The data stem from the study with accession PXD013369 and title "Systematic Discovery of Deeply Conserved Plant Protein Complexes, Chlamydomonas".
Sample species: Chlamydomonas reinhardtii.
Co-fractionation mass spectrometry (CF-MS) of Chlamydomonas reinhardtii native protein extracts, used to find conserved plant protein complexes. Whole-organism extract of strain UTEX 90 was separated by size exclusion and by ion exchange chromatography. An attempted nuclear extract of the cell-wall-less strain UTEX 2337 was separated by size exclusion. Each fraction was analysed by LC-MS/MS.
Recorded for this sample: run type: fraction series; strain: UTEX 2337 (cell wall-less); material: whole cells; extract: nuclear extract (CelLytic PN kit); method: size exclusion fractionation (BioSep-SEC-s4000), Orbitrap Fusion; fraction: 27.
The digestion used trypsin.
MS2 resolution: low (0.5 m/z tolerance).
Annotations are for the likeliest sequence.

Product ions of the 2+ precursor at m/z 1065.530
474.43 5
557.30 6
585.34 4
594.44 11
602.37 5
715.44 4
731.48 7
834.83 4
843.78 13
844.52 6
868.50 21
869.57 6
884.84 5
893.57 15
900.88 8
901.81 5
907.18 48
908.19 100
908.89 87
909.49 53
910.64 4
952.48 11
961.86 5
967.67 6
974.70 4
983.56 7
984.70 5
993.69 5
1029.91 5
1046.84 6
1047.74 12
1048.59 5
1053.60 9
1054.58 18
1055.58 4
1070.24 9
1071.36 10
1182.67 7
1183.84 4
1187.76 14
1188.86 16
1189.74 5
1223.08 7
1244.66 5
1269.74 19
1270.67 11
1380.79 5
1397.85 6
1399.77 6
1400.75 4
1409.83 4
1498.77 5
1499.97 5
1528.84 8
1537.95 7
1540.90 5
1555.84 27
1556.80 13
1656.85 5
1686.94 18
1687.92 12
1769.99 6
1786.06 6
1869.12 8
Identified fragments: [(474.43, "y4"), (602.37, "y5 +Q"), (731.48, "y6 +E"), (868.50, "y7 +H"), (967.67, "y8 +V"), (1054.58, "y9 +S"), (1182.67, "y10 +Q"), (1269.74, "y11 +S"), (1397.85, "y12 +Q"), (1498.77, "y13 +T"), (1555.84, "y14 +G"), (1686.94, "y15 +M"), (1786.06, "y16 +V"), (893.57, "y16(2+)"), (993.69, "y18(2+) +TV"), (1399.77, "b14"), (1528.84, "b15 +E"), (1656.85, "b16 +Q"), (1769.99, "b17 +L"), (1869.12, "b18 +V"), (585.34, "y5-NH3"), (1380.79, "y12-NH3"), (1537.95, "y14-H2O"), (557.30, "b6-H2O"), (715.44, "b8-H2O"), (844.52, "b9-NH3"), (1244.66, "b13-H2O"), (869.57, "y7 13C"), (1055.58, "y9 13C"), (1183.84, "y10 13C"), (1270.67, "y11 13C"), (1400.75, "b14 13C"), (1556.80, "y14 13C"), (1687.92, "y15 13C")]
Leading candidate: SGTVVMGTQSQSVHEQLVDK
Reliability: 0.99
Alternative assignments: none
PTMs: none
Elemental formula: C88H148N26O33S
Calculated monoisotopic mass: 2129.0423 Da
Intensity explained: 38%
Backbone bonds with an ion: 16 of 19